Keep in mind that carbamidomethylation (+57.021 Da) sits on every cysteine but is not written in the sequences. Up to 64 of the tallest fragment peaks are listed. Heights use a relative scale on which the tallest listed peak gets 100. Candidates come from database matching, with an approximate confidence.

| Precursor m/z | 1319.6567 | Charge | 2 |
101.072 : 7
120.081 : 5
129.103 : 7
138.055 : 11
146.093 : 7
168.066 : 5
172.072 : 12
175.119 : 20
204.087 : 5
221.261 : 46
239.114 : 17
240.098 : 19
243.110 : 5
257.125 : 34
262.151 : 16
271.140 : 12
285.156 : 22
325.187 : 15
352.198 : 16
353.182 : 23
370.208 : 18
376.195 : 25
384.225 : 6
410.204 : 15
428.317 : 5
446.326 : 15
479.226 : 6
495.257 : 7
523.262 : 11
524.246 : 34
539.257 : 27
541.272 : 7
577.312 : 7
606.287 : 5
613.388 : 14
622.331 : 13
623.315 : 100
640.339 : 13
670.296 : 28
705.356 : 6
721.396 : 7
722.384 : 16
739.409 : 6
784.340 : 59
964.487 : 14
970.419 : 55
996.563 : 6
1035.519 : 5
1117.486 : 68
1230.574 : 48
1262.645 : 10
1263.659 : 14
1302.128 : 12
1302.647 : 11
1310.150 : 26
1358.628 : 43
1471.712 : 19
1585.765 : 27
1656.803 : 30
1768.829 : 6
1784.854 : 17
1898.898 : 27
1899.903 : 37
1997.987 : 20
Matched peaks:
175.12 → y1
262.15 → y2
376.20 → y3
539.26 → y4
670.30 → y5
784.34 → y6
970.42 → y7
1117.49 → y8
1230.57 → y9
1358.63 → y10
1471.71 → y11
1585.77 → y12
1656.80 → y13
1784.85 → y14
1898.90 → y15
257.13 → b2
370.21 → b3
541.27 → b5
640.34 → b6
739.41 → b7
239.11 → b2-H2O
240.10 → b2-NH3
352.20 → b3-H2O
353.18 → b3-NH3
410.20 → b4-NH3
523.26 → b5-H2O
524.25 → b5-NH3
622.33 → b6-H2O
623.32 → b6-NH3
721.40 → b7-H2O
722.38 → b7-NH3
964.49 → b9-NH3
1035.52 → b10-NH3
1262.65 → b12-NH3
101.07 → a1
1310.15 → precursor-H2O++
172.07 → internal GN
243.11 → internal NQ
271.14 → internal GNV
285.16 → internal IGN
384.23 → internal IGNV
120.08 → Imm-F
1263.66 → b12-NH3 M+1
1899.90 → y15 M+1
First choice: QQIGNVVNQANLQLFWNMYNSR with an M+1 precursor [90%]
Calculated mass: 2636.2918 Da
Share of listed intensity explained: 83%
Source protein: Protein NDRG4 (NDRG4, Q9ULP0)
Measured neutral mass: 2637.299 Da (M+1 peak)
Order not shown by the fragments: G4-N5

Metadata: Sample species: Homo sapiens. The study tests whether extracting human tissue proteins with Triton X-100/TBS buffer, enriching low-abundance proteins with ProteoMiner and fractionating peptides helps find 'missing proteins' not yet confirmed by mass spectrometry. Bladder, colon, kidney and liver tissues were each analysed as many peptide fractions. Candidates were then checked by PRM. The sample: material: bladder tissue; method: LC-MS/MS, Q Exactive HF. Protein digestion was performed with trypsin. Precursor fragmentation: HCD.